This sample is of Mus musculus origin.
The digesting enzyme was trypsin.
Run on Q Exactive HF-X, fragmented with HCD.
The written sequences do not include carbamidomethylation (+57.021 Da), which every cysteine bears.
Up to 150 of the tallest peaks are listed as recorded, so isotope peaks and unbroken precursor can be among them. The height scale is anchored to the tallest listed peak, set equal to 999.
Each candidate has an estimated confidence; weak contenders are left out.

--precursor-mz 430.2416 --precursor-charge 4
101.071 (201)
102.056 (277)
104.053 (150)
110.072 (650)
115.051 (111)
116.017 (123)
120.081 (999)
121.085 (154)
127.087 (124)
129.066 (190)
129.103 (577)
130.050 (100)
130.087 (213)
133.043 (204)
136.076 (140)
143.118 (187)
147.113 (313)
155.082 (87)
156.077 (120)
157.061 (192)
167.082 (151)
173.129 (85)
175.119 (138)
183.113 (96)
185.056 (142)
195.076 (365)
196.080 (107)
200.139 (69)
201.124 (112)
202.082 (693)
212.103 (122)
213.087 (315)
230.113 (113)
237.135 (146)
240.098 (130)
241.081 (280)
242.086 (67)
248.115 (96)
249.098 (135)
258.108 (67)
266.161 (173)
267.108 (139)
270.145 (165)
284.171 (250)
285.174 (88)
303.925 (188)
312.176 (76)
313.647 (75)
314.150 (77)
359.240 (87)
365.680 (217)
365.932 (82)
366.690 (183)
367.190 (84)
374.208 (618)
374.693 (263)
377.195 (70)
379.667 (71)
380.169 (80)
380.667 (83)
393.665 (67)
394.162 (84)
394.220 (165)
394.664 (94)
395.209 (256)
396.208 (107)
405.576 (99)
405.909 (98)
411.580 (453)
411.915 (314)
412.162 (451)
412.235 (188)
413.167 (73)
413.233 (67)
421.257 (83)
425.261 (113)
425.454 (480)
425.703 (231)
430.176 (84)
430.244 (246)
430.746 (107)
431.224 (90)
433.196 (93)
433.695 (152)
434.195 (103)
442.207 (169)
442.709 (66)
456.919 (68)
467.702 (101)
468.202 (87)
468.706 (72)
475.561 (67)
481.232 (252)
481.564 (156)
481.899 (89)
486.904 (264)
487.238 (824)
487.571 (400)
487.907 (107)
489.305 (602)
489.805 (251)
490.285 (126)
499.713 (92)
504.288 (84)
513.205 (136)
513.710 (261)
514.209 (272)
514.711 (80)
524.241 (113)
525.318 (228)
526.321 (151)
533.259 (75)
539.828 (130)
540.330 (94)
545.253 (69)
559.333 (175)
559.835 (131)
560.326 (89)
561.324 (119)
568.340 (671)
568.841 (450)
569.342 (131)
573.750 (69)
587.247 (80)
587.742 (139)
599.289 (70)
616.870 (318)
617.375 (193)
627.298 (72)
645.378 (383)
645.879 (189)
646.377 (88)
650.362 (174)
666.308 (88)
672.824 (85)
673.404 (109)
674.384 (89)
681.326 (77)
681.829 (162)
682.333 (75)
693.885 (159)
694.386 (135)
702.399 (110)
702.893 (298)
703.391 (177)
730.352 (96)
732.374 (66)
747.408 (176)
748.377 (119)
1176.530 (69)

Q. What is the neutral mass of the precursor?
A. Neutral mass = 4 × (m/z − 1.00728) = 1716.937 Da.

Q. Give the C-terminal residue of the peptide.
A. It is lysine (K).

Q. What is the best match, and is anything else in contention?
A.
* SNINGPGTPRPLNRPK 0.99

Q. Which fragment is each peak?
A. 129.103 y1-H2O, 130.087 y1-NH3, 147.113 y1, 185.056 b2-NH3, 202.082 b2, 212.103 internal GPG, 411.580 y11 3+, 411.915 y11 3+ M+1, 430.244 parent 4+, 489.305 y8 2+, 489.805 y8 2+ M+1, 539.828 y9 2+, 540.330 y9 2+ M+1, 559.333 y10-H2O 2+, 559.835 y10-H2O 2+ M+1, 568.340 y10 2+, 568.841 y10 2+ M+1, 569.342 y10 2+ M+2, 616.870 y11 2+, 617.375 y11 2+ M+1, 645.378 y12 2+, 645.879 y12 2+ M+1, 646.377 y12 2+ M+2, 693.885 y13-NH3 2+, 694.386 y13-NH3 2+ M+1, 702.399 y13 2+

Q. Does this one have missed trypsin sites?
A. No missed sites.

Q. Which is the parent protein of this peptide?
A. Serine/threonine-protein phosphatase 4 regulatory subunit 2 (Ppp4r2, Q0VGB7), residues 166 to 181.